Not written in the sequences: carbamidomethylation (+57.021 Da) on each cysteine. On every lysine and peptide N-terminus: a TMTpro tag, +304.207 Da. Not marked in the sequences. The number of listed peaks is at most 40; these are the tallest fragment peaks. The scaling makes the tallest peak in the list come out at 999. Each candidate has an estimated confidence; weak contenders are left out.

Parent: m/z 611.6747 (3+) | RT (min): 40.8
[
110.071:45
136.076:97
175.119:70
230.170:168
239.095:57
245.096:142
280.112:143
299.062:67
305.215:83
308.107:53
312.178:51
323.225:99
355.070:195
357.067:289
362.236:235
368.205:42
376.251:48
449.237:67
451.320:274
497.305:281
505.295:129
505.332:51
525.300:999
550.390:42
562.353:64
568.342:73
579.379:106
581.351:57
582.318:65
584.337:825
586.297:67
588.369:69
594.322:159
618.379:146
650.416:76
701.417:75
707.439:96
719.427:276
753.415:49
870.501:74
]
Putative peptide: AEITPM[Oxidation]YGAQK (0.99)
Modified residues: oxidation on M6
Precursor error: +1.3 ppm
Matched intensity: 26%
Cleavages seen: 9 of 10
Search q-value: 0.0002
Protein: Growth hormone-inducible transmembrane protein (Ghitm, Q91VC9)
Species: Mus musculus
Annotation:
  451.320 y1 +K
  579.379 y2 +Q
  650.416 y3 +A
  707.439 y4 +G
  870.501 y5 +Y
  376.251 b1 +A
  505.295 b2 +E
  618.379 b3 +I
  719.427 b4 +T
  562.353 y2-NH3
  701.417 b4-H2O
  136.076 imm Y
  305.215 whole tag

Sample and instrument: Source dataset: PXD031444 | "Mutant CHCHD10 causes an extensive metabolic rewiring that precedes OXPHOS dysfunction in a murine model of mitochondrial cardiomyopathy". The analysed material came from Mus musculus. Sample details: material: heart. The protease used was trypsin. Instrument: Orbitrap Fusion Lumos (fragmentation by HCD).